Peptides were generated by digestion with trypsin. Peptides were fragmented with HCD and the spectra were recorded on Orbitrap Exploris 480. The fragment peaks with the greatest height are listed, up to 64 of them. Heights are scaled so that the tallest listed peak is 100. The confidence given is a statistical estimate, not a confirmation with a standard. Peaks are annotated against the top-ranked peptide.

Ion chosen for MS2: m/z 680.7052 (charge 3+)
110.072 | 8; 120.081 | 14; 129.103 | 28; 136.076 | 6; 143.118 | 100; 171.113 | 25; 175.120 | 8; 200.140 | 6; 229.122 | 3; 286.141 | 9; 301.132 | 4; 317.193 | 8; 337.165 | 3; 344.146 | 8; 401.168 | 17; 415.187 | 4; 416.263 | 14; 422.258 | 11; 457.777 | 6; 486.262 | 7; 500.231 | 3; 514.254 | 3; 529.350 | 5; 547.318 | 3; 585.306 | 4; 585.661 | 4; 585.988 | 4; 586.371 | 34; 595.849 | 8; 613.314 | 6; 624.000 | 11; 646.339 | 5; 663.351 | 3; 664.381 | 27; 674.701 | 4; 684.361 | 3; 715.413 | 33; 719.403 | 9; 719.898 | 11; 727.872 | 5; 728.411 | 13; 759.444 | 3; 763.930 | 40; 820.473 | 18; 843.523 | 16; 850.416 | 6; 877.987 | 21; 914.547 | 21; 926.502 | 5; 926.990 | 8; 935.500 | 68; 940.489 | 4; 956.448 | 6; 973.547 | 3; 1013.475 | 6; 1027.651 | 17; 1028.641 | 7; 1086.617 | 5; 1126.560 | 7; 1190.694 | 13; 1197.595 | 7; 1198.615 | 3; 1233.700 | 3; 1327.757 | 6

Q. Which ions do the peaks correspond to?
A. 175.12 -> y1+ +R, 317.19 -> y3+ +AA, 416.26 -> y4+ +V, 529.35 -> y5+ +I, 586.37 -> y6+ +G, 715.41 -> y7+ +E, 422.26 -> y8++ +K, 914.55 -> y9+ +A, 457.78 -> y9++, 1190.69 -> y11+ +YL, 595.85 -> y11++, 1327.76 -> y12+ +H, 664.38 -> y12++, 728.41 -> y13++ +Q, 763.93 -> y14++ +A, 820.47 -> y15++ +L, 877.99 -> y16++ +D, 585.66 -> y16+++, 935.50 -> y17++ +D, 624.00 -> y17+++, 171.11 -> b2+ +GI, 286.14 -> b3+ +D, 401.17 -> b4+ +D, 514.25 -> b5+ +L, 850.42 -> b8+ +AQH, 1013.48 -> b9+ +Y, 1126.56 -> b10+ +L, 1197.60 -> b11+ +A, 663.35 -> b12++ +K, 727.87 -> b13++ +E, 719.40 -> y13-H2O++, 719.90 -> y13-NH3++, 926.50 -> y17-H2O++, 926.99 -> y17-NH3++, 143.12 -> a2+, 486.26 -> a5+, 674.70 -> p-H2O+++, 200.14 -> AK internal, 229.12 -> ID internal, 301.13 -> HY internal, 337.17 -> AQH internal, 344.15 -> IDD internal, 415.19 -> DDLA internal, 500.23 -> AQHY internal, 110.07 -> imm(H), 136.08 -> imm(Y)

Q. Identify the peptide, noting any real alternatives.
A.
1) GIDDLAQHYLAKEGIVAAR: very high